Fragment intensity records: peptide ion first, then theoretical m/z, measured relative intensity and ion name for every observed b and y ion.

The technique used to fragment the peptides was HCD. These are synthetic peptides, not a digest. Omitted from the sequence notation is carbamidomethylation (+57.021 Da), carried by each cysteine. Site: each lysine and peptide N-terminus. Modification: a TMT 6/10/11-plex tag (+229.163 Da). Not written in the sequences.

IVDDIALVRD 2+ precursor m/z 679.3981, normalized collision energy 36
290.1459: 90 y2 / 343.2543: 510 b1 / 389.2143: 60 y3 / 442.3227: 160 b2 / 502.2984: 60 y4 /
557.3496: 430 b3 / 573.3355: 90 y5 / 612.8793: 470 b9²⁺ / 672.3766: 1000 b4 / 686.4196: 980 y6 /
785.4606: 240 b5 / 801.4465: 430 y7 / 856.4977: 500 b6 / 916.4734: 120 y8 / 969.5818: 240 b7 /
1015.5419: 320 y9 / 1068.6503: 70 b8

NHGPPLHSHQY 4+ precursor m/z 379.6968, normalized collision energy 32
182.0812: 400 y1 / 241.1397: 570 b2²⁺ / 269.6504: 950 b3²⁺ / 310.1397: 110 y2 / 318.1768: 650 b4²⁺ /
344.2131: 890 b1 / 366.7032: 130 b5²⁺ / 447.1987: 130 y3 / 481.2720: 200 b2 / 534.2307: 120 y4 /
535.2906: 180 b8²⁺ / 538.2935: 1000 b3 / 671.2896: 100 y5 / 845.4831: 250 b6 / 881.4265: 130 y7

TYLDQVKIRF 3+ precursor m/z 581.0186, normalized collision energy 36
166.0863: 26 y1 / 322.1874: 39 y2 / 331.2179: 91 b1 / 396.7683: 26 y4²⁺ / 435.2714: 26 y3 /
494.2812: 247 b2 / 510.3318: 922 y6²⁺ / 567.8453: 39 y7²⁺ / 607.3653: 208 b3 / 624.3873: 104 y8²⁺ /
653.8922: 377 b7²⁺ / 705.9189: 169 y9²⁺ / 710.4342: 143 b8²⁺ / 722.3922: 1000 b4 / 850.4508: 195 b5 /
891.5977: 39 y5 / 949.5192: 65 b6 / 1019.6563: 39 y6 / 1134.6832: 65 y7 / 1247.7673: 39 y8

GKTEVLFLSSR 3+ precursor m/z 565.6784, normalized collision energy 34
175.1190: 385 y1 / 322.7284: 154 b2²⁺ / 437.7736: 539 b4²⁺ / 462.2671: 77 y4 / 487.3078: 461 b5²⁺ /
543.8498: 1000 b6²⁺ / 609.3355: 154 y5 / 617.3840: 846 b7²⁺ / 673.9260: 385 b8²⁺ / 717.4421: 231 b9²⁺ /
722.4196: 154 y6 / 760.9581: 231 b10²⁺ / 821.4880: 154 y7

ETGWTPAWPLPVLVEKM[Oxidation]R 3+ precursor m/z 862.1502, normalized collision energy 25
175.1190: 125 y1 / 340.2097: 125 y3²⁺ / 359.2128: 188 b1 / 460.2605: 94 b2 / 517.2819: 62 b3 /
608.8679: 625 y8²⁺ / 703.3613: 219 b4 / 713.9363: 1000 y10²⁺ / 804.4089: 875 b5 / 806.9760: 250 y11²⁺ /
808.4548: 94 y4 / 842.4945: 94 y12²⁺ / 891.0209: 688 y13²⁺ / 907.5233: 94 y5 / 941.5447: 281 y14²⁺ /
972.4988: 812 b7 / 1020.6073: 62 y6 / 1034.5844: 94 y15²⁺ / 1063.0951: 156 y16²⁺ / 1113.6190: 281 y17²⁺ /
1158.5781: 812 b8 / 1205.6659: 125 b17²⁺ / 1216.7285: 875 y8 / 1329.8125: 62 y9 / 1368.7150: 281 b10 /
1426.8654: 375 y10

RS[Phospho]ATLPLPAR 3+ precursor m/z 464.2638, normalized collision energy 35
172.1080: 20 y3²⁺ / 175.1190: 260 y1 / 193.6393: 90 b1²⁺ / 228.6501: 50 y4²⁺ / 246.1561: 10 y2 /
277.1385: 250 b2²⁺ / 277.1765: 80 y5²⁺ / 312.6570: 50 b3²⁺ / 343.2088: 370 y3 / 363.1809: 90 b4²⁺ /
386.2713: 20 b1 / 419.7229: 80 b5²⁺ / 456.2929: 90 y4 / 468.2493: 30 b6²⁺ / 524.7913: 60 b7²⁺ /
553.3456: 1000 y5 / 666.4297: 130 y6 / 767.4774: 60 y7 / 838.5145: 80 y8

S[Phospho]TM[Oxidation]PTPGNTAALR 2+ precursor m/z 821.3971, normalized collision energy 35
175.1190: 720 y1 / 288.2030: 100 y2 / 359.2401: 80 y3 / 397.1686: 300 b1 / 430.2773: 120 y4 /
498.2162: 60 b2 / 531.3250: 70 y5 / 645.2516: 110 b3 / 645.3679: 60 y6 / 702.3893: 70 y7 /
799.4421: 820 y8 / 843.3521: 50 b5 / 900.4897: 50 y9 / 997.5425: 1000 y10 / 1144.5779: 40 y11 /
1245.6256: 70 y12 / 1467.6752: 40 b12

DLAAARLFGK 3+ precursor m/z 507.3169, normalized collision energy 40
290.6864: 30 y3²⁺ / 345.1971: 610 b1 / 376.2757: 220 y1 / 414.2505: 340 b6²⁺ / 433.2972: 1000 y2 /
458.2812: 350 b2 / 460.7976: 40 y6²⁺ / 470.7925: 30 b7²⁺ / 496.3161: 60 y7²⁺ / 529.3184: 690 b3 /
531.8347: 130 y8²⁺ / 544.3267: 30 b8²⁺ / 572.8375: 30 b9²⁺ / 580.3656: 820 y3 / 588.3767: 640 y9²⁺ /
600.3555: 740 b4 / 671.3926: 260 b5 / 693.4497: 400 y4 / 827.4937: 10 b6 / 991.6250: 10 y7 /
1062.6621: 10 y8

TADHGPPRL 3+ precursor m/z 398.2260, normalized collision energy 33
241.6579: 30 y4²⁺ / 288.2030: 30 y2 / 327.6741: 180 b4²⁺ / 331.2179: 50 b1 / 338.6981: 50 y6²⁺ /
356.1848: 70 b5²⁺ / 385.2558: 140 y3 / 402.2550: 100 b2 / 404.7112: 20 b6²⁺ / 482.3085: 250 y4 /
517.2819: 1000 b3 / 539.3300: 420 y5 / 654.3409: 20 b4 / 676.3889: 10 y6 / 711.3623: 20 b5

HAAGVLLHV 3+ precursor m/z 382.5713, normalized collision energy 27
118.0863: 110 y1 / 184.1182: 300 b1²⁺ / 184.6183: 40 y3²⁺ / 219.6367: 470 b2²⁺ / 241.1603: 190 y4²⁺ /
255.1452: 720 y2 / 283.6660: 300 b4²⁺ / 319.2052: 350 y6²⁺ / 333.2003: 380 b5²⁺ / 367.2291: 1000 b1 /
368.2292: 320 y3 / 389.7423: 320 b6²⁺ / 390.2423: 90 y8²⁺ / 438.2662: 430 b2 / 446.2843: 50 b7²⁺ /
481.3133: 260 y4 / 509.3033: 120 b3 / 566.3248: 380 b4 / 580.3817: 60 y5 / 637.4032: 360 y6 /
665.3932: 350 b5 / 708.4403: 90 y7 / 778.4773: 260 b6 / 779.4774: 90 y8 / 891.5613: 40 b7

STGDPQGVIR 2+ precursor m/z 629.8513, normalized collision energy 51
175.1190: 540 y1 / 288.2030: 80 y2 / 317.2022: 170 b1 / 387.2714: 30 y3 / 418.2499: 80 b2 /
444.2929: 60 y4 / 475.2714: 120 b3 / 572.3515: 20 y5 / 590.2983: 1000 b4 / 669.4042: 510 y6 /
687.3511: 40 b5 / 815.4097: 40 b6 / 872.4312: 30 b7